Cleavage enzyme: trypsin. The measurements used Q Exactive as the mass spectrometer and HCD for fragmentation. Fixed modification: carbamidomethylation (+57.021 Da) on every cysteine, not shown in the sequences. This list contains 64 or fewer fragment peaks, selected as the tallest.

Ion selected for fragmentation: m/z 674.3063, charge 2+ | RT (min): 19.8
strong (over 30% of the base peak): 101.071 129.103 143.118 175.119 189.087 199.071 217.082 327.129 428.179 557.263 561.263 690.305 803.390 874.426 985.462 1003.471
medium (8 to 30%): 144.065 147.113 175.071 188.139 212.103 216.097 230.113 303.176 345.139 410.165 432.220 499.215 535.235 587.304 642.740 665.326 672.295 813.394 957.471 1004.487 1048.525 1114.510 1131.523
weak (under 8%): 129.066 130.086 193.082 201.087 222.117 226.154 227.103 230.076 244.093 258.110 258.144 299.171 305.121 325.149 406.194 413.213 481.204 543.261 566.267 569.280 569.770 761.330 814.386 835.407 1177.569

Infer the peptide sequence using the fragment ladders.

The 2+ precursor ion, m/z 674.3063, has neutral mass 1346.598 Da.

y ladder as read from the C-terminus, with water plus a proton (19.018) as the base:
y1 175.119: +156.101 = R
y2 303.176: +128.057 = Q
y3 432.220: +129.044 = E
y4 561.263: +129.043 = E
y5 690.305: +129.042 = E
y6 803.390: +113.085 = L/I
y7 874.426: +71.036 = A
y8 1003.471: +129.045 = possibly E
y9 1131.523: +128.052 = Q
Gap from the last y ion to MH+: 216.08 = possibly D + T, or E + S (order not shown)

The b series goes from the N-terminus, and its starting value is a proton (1.007):
b2 217.082: +216.075 = possibly D + T, or E + S (order not shown)
b3 345.139: +128.057 = Q

So far the sequence reads [216.075]Q[129.045]ALEEEQR, with masses in place of the unread parts. Mass does not tell L from I, so L stands for either.

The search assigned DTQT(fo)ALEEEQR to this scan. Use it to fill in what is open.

216.075: DT, 216.075 by calculation
129.045: T(fo), 129.043 by calculation
Whole peptide: calculated 1346.595 Da, measured 1346.598.

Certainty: 0.90
Assigned peaks: 175.119 (y1); 303.176 (y2); 432.220 (y3); 561.263 (y4); 690.305 (y5); 803.390 (y6); 874.426 (y7); 1003.471 (y8); 1131.523 (y9); 566.267 (y9++); 217.082 (b2); 345.139 (b3); 672.295 (y5-H2O); 985.462 (y8-H2O); 1114.510 (y9-NH3); 557.263 (y9-H2O++); 199.071 (b2-H2O); 327.129 (b3-H2O); 189.087 (a2); 201.087 (internal T(fo)A); 212.103 (internal TQ-H2O); 230.113 (internal TQ); 258.110 (internal QT(fo)); 101.071 (Imm-Q)